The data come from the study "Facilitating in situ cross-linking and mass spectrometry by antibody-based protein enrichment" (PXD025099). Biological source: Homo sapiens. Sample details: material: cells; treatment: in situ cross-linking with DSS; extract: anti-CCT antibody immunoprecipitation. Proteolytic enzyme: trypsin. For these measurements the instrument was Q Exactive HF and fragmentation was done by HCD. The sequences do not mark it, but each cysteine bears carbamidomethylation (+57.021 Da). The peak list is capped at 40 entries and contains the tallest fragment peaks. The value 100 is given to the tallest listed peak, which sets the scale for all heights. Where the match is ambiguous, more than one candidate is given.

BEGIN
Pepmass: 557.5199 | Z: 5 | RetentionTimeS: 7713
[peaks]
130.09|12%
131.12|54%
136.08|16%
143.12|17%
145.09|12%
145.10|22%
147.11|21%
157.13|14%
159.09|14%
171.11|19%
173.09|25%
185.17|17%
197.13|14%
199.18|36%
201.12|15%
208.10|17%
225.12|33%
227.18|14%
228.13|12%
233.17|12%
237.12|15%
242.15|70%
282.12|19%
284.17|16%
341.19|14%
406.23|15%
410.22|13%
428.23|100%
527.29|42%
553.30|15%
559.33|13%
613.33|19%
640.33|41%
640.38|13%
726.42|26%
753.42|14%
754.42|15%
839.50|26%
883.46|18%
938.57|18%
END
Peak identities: {"130.09": "y1-NH3", "136.08": "immonium Y", "147.11": "y1", "225.12": "b2-NH3", "242.15": "b2", "282.12": "internal SGH", "284.17": "y2", "341.19": "y3", "410.22": "y4-H2O", "428.23": "y4", "527.29": "y5", "640.38": "y6"}
ID: LQTYKTAVETAVLLLRIDDIVSGHK
Chance of being right: 90%
Competing matches: n/a
Mods: none
Molecular formula: C125H211N33O38
Calculated mass: 2782.5593 Da
Backbone bonds with an ion: 7 of 24
Organism: Homo sapiens
Order not fixed by the main ion series: L1-Q2, T3-D19